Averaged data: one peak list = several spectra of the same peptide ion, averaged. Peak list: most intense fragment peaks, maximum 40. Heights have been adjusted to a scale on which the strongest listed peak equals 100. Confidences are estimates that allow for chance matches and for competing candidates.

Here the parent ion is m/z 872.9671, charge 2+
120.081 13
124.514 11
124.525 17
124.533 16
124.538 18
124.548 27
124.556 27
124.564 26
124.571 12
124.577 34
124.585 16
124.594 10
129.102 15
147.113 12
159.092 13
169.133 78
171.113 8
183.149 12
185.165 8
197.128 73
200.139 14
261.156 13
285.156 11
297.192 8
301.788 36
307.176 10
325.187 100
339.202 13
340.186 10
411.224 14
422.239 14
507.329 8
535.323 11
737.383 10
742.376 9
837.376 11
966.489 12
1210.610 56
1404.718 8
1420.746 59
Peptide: PVQPLPFTQTFDLNK
Conf.: 0.99
Formula: C82H125N19O23
Explained intensity: 58%
Backbone bonds with an ion: 8 of 14
Peak annotations: 325.187 (b3), 169.133 (a2), 197.128 (b2), 1420.746 (y12), 1210.610 (y10), 129.102 (y1-H2O), 422.239 (b4), 339.202 (internal QPL), 120.081 (imm F), 261.156 (y2), 147.113 (y1), 966.489 (y8), 535.323 (b5), 737.383 (y6), 307.176 (b3-H2O), 507.329 (a5), 297.192 (a3)

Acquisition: Origin (species): Escherichia coli. Which fragmentation method? HCD.